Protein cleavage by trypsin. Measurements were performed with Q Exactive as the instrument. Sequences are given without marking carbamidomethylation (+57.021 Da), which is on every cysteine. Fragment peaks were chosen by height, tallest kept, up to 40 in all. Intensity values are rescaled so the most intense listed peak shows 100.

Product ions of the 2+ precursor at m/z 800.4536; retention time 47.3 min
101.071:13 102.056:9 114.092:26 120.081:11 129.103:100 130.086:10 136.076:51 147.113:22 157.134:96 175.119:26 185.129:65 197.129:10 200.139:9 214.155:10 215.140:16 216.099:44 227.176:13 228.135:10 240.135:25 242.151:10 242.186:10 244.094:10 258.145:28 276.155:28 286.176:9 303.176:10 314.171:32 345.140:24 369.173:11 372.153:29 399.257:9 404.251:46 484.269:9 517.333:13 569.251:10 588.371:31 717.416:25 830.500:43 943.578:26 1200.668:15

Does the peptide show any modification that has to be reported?
The answer is no.

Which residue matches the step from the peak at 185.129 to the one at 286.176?
The residue mass of threonine (T) is 101.048, which matches the gap of 101.047.

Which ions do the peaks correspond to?
101.07 imm Q | 102.06 imm E | 129.10 y(1)-18 | 130.09 y(1)-17 | 147.11 y(1) | 157.13 a(2) | 185.13 b(2) | 197.13 int(LT-18) | 214.16 int(QI-28) | 215.14 int(LT) | 216.10 int(TN) | 227.18 int(II) | 242.15 int(QI) | 242.19 int(IK) | 244.09 int(NE) | 258.15 y(2)-18 | 276.16 y(2) | 286.18 b(3) | 314.17 int(IEA) | 345.14 int(TNE) | 372.15 int(NEQ) | 404.25 y(3) | 517.33 y(4) | 588.37 y(5) | 717.42 y(6) | 830.50 y(7) | 943.58 y(8) | 1200.67 y(10)

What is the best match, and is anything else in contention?
ALTNEQIIEAIKEK
Conf.: almost certain, 99%